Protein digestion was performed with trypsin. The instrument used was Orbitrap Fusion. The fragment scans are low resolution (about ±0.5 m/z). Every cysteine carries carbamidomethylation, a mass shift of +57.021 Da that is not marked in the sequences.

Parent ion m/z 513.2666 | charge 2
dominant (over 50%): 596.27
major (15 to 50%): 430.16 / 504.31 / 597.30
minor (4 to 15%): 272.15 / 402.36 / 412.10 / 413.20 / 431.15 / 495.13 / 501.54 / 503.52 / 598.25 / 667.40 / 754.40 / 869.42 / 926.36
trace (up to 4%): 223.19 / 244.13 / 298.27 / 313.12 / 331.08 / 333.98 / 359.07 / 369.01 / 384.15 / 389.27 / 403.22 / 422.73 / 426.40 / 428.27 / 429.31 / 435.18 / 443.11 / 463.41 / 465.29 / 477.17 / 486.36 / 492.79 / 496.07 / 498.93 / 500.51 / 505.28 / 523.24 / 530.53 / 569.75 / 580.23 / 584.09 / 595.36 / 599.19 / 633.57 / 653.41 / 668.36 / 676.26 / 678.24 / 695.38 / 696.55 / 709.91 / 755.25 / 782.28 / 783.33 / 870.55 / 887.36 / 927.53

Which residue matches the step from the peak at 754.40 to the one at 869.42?
The interval measures 115.02 and matches aspartate (D), residue mass 115.03.

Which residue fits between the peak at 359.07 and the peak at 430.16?
That is a gap of 71.09, so it matches alanine (A) (residue mass 71.04).

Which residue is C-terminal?
That is lysine (K).

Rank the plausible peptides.
VGDSAPAPSPK (almost certain, 99%)

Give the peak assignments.
428.27 y4 | 596.27 y6 | 667.40 y7 | 754.40 y8 | 869.42 y9 | 435.18 y9++ | 926.36 y10 | 272.15 b3 | 359.07 b4 | 430.16 b5 | 598.25 b7 | 412.10 b5-H2O | 580.23 b7-H2O | 504.31 precursor-H2O++ | 413.20 b5-H2O iso1 | 431.15 b5 iso1 | 597.30 y6 iso1 | 599.19 b7 iso1 | 668.36 y7 iso1 | 755.25 y8 iso1 | 870.55 y9 iso1 | 927.53 y10 iso1